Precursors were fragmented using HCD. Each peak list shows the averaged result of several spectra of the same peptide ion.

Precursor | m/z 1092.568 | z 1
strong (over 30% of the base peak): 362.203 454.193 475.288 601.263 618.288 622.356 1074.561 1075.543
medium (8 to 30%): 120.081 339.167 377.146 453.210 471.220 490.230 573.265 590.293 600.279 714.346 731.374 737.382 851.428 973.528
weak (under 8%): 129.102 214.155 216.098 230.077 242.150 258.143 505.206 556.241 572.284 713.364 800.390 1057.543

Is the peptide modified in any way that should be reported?
No modification to report.

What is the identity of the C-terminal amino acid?
Lysine, i.e. K.

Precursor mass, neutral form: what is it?
The m/z less the proton mass (1.00728), all multiplied by 1, is 1091.561 Da.

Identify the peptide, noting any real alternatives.
QINDFISQK
Chance of being right: 0.99

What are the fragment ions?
[(120.081, "immonium F"), (129.102, "y1-H2O"), (214.155, "a2"), (216.098, "internal SQ"), (230.077, "internal ND"), (242.150, "b2"), (362.203, "y3"), (377.146, "internal NDF"), (453.210, "b4-H2O"), (454.193, "b4-NH3"), (471.220, "b4"), (475.288, "y4"), (490.230, "internal INDF"), (590.293, "a5"), (600.279, "b5-H2O"), (601.263, "b5-NH3"), (618.288, "b5"), (622.356, "y5"), (713.364, "b6-H2O"), (714.346, "b6-NH3"), (731.374, "b6"), (737.382, "y6"), (800.390, "b7-H2O"), (851.428, "y7"), (1074.561, "p-H2O"), (1075.543, "p-NH3")]